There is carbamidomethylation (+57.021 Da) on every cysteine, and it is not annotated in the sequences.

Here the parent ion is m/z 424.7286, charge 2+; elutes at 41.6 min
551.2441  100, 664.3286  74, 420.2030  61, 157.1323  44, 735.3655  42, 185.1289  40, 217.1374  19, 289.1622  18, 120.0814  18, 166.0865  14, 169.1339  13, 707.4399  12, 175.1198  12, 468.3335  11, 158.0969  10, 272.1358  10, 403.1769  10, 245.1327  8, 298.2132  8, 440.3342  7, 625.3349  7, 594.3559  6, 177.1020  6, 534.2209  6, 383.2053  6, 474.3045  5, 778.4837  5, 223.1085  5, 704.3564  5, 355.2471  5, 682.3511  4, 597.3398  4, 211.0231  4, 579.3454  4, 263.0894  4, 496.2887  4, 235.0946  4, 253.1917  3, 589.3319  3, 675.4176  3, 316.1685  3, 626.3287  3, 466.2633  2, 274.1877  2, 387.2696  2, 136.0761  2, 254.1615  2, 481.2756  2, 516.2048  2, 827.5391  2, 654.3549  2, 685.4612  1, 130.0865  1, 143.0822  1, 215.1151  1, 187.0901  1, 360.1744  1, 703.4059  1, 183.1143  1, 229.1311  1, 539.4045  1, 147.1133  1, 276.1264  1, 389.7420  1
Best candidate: LAIMMGGR
P(correct): 0.99
Molecular formula: C35H65N11O9S2; Theoretical neutral mass: 847.4408 Da; Precursor mass error: +2.2 ppm; Taxon: Brucella abortus; Measured neutral mass: 847.443 Da; Residues the ladder does not order: none
Labelled peaks:
175.12: y1+
289.16: y3+
420.20: y4+
551.24: y5+
276.13: y5++
664.33: y6+
735.37: y7+
185.13: b2+
298.21: b3+
215.12: y2-NH3+
272.14: y3-NH3+
403.18: y4-NH3+
534.22: y5-NH3+
157.13: a2+
217.14: int. IM-CO
235.09: int. MM-CO
245.13: int. IM
263.09: int. MM
316.17: int. AIM

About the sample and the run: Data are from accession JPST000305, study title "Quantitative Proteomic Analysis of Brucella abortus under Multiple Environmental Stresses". Sample from Brucella abortus. Conditions of this sample: strain: 104-M; material: cells. Digested with trypsin. MS used: Q Exactive.